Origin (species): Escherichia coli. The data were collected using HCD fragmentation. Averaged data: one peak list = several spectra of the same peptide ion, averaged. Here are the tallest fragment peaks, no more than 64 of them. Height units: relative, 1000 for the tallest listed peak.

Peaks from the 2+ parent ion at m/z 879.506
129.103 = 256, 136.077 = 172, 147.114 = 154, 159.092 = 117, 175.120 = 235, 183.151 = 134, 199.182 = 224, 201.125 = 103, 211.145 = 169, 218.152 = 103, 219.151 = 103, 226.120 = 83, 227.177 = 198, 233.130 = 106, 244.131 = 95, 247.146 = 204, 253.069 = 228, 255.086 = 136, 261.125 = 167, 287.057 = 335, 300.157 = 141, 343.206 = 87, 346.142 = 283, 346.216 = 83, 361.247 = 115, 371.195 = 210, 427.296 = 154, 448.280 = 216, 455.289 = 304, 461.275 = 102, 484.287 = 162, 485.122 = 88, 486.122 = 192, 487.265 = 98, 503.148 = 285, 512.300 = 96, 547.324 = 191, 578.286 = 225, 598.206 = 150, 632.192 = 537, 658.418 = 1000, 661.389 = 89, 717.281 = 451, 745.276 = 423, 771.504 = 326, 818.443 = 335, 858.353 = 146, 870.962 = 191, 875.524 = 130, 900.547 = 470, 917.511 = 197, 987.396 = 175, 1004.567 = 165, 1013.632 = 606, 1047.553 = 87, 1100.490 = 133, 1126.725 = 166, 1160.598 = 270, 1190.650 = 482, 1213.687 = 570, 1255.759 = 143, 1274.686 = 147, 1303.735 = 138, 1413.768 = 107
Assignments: 147.114 (y1) | 218.152 (y2) | 461.275 (y4) | 661.389 (y6) | 875.524 (y8) | 1004.567 (y9) | 1190.650 (y10) | 1303.735 (y11) | 227.177 (b2) | 455.289 (b4) | 129.103 (y1-H2O) | 201.125 (y2-NH3) | 199.182 (a2) | 427.296 (a4) | 159.092 (W immonium)
Possible peptides:
#1 ILDLIWETLTVKDAK [99%]
Theoretical neutral mass: 1756.9975 Da | Share of listed intensity explained: 19% | Taxon: Escherichia coli | Order not shown by the fragments: D3-L4, T8-L9, T10-V11, K12-D13